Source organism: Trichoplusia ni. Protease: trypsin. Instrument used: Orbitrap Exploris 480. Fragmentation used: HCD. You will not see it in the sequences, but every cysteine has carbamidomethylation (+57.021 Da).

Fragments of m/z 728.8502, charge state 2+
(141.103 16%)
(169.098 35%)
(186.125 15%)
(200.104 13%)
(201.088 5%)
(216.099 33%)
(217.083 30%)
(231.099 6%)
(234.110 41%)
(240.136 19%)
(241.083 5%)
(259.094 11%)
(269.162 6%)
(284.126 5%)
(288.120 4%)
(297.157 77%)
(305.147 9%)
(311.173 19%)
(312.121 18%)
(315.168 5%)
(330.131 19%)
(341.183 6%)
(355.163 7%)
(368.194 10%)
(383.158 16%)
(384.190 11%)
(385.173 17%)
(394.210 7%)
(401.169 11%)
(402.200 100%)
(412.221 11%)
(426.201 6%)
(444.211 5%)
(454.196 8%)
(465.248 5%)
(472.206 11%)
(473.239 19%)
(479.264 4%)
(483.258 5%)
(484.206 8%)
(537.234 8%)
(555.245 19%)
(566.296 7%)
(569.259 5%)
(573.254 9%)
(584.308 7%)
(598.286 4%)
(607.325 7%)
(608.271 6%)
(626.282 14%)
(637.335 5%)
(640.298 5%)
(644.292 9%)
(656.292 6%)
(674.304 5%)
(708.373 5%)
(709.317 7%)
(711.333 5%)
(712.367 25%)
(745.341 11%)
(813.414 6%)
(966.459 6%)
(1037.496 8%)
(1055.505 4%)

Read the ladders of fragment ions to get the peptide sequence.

Precursor at m/z 728.8502 and 2+, hence neutral mass 1455.686 Da.

Start at 19.018 (water plus a proton) and follow the y series from the C-terminus:
y2 234.110: +215.092 = a gap consistent with N + T, or Q + S
y3 305.147: +71.037 = A
y4 402.200: +97.053 = P
y5 473.239: +71.039 = A
y? 712.367: +239.128 = an open gap
y? 813.414: +101.047 = T
MH+ - last y ion: 643.28 = an open gap

We read the b series from the N-terminus, starting from a proton (1.007):
b2 259.094: +258.087 = a mass that would fit E + E
b3 330.131: +71.037 = A
b4 401.169: +71.038 = A
b5 472.206: +71.037 = A
b6 573.254: +101.048 = T
b7 644.292: +71.038 = A
b8 745.341: +101.049 = T
b? 1055.505: +310.164 = an open gap

So far the sequence reads (258.087 Da)AAATAT(239.128 Da)APA(215.092 Da), with masses in place of the unread parts.

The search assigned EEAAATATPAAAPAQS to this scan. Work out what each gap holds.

258.087 = EE (calculated 258.085)
239.128 = PAA (calculated 239.127)
215.092 = QS (calculated 215.091)
Calculated mass 1455.684 Da; observed 1455.686 Da.

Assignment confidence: 0.99
Fragment ions:
402.200: y4
297.157: internal-PAQ
234.110: y2
169.098: internal-PA
216.099: y2-H2O
217.083: y2-NH3
712.367: y8
473.239: y5
555.245: b6-H2O
240.136: internal-PAA
330.131: b3
311.173: internal-PAAA
312.121: b3-H2O
385.173: y4-NH3
141.103: internal-PA-CO
383.158: b4-H2O
626.282: b7-H2O
200.104: internal-AQ
384.190: y4-H2O
259.094: b2
401.169: b4
472.206: b5
745.341: b8
368.194: internal-APAQ
305.147: y3
573.254: b6
644.292: b7
454.196: b5-H2O
1037.496: b12-H2O
966.459: b11-H2O
341.183: internal-ATPA
813.414: y9
231.099: a2
315.168: internal-AAAT
444.211: a5
201.088: internal-EA
241.083: b2-H2O
288.120: y3-NH3
1055.505: b12
598.286: y7-NH3
479.264: internal-PAAAPA